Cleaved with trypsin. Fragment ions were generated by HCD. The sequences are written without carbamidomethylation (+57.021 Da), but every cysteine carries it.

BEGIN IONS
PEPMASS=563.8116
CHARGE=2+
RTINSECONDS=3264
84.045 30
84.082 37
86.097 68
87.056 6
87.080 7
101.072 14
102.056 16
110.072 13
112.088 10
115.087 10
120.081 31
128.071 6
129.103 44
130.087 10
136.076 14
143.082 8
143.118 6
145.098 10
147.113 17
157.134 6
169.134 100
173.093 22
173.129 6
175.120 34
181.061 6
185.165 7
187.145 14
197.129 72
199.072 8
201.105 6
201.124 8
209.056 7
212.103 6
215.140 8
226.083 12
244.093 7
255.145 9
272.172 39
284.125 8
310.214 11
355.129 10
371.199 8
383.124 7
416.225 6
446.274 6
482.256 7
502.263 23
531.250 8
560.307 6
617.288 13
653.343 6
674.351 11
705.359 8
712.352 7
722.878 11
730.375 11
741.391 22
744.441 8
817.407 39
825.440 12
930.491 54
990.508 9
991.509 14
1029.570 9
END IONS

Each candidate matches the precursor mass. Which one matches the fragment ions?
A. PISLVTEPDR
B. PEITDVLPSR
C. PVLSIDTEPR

PVLSIDTEPR, candidate C.

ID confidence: 99%
Peak annotations:
a2: 169.13
b2: 197.13
L/I immonium: 86.10
y8: 930.49
y2: 272.17
y7: 817.41
y1: 175.12
E-H2O immonium: 84.05
y4: 502.26
E immonium: 102.06
y5: 617.29
b3: 310.21
y6: 730.38
R-NH3 immonium: 112.09
y2-NH3: 255.15
y9: 1029.57
int(LS): 201.12
int(LS-CO): 173.13